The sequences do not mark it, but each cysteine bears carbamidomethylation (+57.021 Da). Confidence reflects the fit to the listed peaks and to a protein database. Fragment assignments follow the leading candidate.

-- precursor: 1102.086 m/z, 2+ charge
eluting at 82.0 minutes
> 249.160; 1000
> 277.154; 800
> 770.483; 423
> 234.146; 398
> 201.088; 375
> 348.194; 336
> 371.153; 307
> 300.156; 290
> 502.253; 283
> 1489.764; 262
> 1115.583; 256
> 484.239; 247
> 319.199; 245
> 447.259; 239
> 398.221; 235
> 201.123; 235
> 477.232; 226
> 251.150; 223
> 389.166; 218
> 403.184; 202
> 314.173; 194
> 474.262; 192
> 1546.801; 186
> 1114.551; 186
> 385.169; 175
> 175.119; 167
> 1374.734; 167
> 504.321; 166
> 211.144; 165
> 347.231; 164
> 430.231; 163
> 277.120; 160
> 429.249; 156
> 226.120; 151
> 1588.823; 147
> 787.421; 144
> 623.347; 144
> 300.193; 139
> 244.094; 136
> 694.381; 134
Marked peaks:
  319.199 y(3) +TAK
  447.259 y(4) +Q
  770.483 y(7) +PLI
  1115.583 y(10) +DTE
  1374.734 y(12) +MK
  1489.764 y(13) +D
  1588.823 y(14) +V
  201.123 b(2) +IS
  403.184 b(4) +DS
  502.253 b(5) +V
  429.249 y(4)-H2O
  430.231 y(4)-NH3
  385.169 b(4)-H2O
  484.239 b(5)-H2O
  300.193 SVL internal
  389.166 SDSV internal
Best match: ISDSVLVDMKDTEPLIQTAK (99%)
Molecular formula: C95H163N23O34S | Calculated mass: 2202.1454 Da | Explained intensity: 35% | Neutral mass: 2202.157 Da | Residues whose order the peaks leave open: I1-S2, D3-S4, M9-K10, D11-E13, P14-I16, T18-K20
Further peaks fit a co-eluting peptide: YLAEVAAGDDKKGIVDQSQQAYQEAFEISK, charge 3, m/z 1101.21; its peaks: y(2) 234.146, b(2) 277.154, y(3) 347.231, b(3) 348.194, y(6) 694.381, y(9) 1114.551

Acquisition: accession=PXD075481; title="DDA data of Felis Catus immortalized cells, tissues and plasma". Species sampled: Felis catus. Conditions of this sample: material: brain tissue; health: healthy. Protein digestion was performed with trypsin. Instrument = Q Exactive HF; fragmentation = HCD.